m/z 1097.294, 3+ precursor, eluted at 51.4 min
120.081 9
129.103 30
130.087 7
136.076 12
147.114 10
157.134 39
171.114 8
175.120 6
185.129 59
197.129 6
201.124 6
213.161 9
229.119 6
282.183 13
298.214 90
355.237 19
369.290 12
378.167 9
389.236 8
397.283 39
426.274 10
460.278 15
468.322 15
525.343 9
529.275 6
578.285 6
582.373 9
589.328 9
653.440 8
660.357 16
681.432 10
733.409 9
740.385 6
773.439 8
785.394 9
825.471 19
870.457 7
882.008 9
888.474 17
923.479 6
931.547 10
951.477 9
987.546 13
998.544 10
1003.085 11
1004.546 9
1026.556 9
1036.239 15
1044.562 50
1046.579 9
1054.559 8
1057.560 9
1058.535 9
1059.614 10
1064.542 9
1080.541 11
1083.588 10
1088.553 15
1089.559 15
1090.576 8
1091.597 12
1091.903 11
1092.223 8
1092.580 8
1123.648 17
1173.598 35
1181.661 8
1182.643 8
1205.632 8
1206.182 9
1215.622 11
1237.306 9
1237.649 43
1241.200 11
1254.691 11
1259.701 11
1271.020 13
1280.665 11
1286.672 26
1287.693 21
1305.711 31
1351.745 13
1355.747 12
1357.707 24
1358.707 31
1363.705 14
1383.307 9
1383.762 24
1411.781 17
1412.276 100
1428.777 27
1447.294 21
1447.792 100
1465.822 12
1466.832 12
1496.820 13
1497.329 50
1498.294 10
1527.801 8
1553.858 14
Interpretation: AILVAGGVEANEARVKALVAALEGVDIAEAIEK
Match confidence: almost certain
Theoretical neutral mass: 3288.8293 Da | Matched intensity: 48% | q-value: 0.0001 | Protein match: Large ribosomal subunit protein P1 (P1, Q6M0L2) | Residues: 24-56 | Protein's organism: Methanococcus maripaludis | Neutral mass: 3288.860 Da
Fragment assignments: y1 (147.114); y3 (389.236); y4 (460.278); y5 (589.328); y6 (660.357); y7 (773.439); y8 (888.474); y9 (987.546); y10 (1044.562); y11 (1173.598); y12 (1286.672); y13 (1357.707); y14 (1428.777); y15 (1527.801); y28²⁺ (1411.781); y29²⁺ (1447.294); y30²⁺ (1496.820); b2 (185.129); b3 (298.214); b4 (397.283); b5 (468.322); b6 (525.343); b8 (681.432); b14 (1351.745); b17²⁺ (825.471); b18²⁺ (882.008); b19²⁺ (931.547); b23²⁺ (1123.648); y1-H2O (129.103); y1-NH3 (130.087); y8-H2O (870.457); y10-H2O (1026.556); a2 (157.134); a4 (369.290); a8 (653.440); parent-NH3³⁺ (1091.597); int. VA (171.114); int. VE-CO (201.124); int. LV (213.161); int. VE (229.119); int. ALVA (355.237); y13 13C (1358.707)

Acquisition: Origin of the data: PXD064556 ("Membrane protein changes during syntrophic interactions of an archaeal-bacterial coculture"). Species in the dataset: Nitratidesulfovibrio vulgaris str. Hildenborough and Methanococcus maripaludis S2. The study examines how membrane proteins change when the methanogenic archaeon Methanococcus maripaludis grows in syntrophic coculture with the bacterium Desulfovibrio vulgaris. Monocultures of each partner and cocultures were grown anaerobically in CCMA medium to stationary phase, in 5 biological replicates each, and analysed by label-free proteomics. The sample: treatment: monoculture; material: whole cells; medium: CCMA medium, anaerobic, 37 °C; time: stationary phase. Proteolysis was carried out with trypsin. Instrument: Orbitrap Exploris 480, HCD.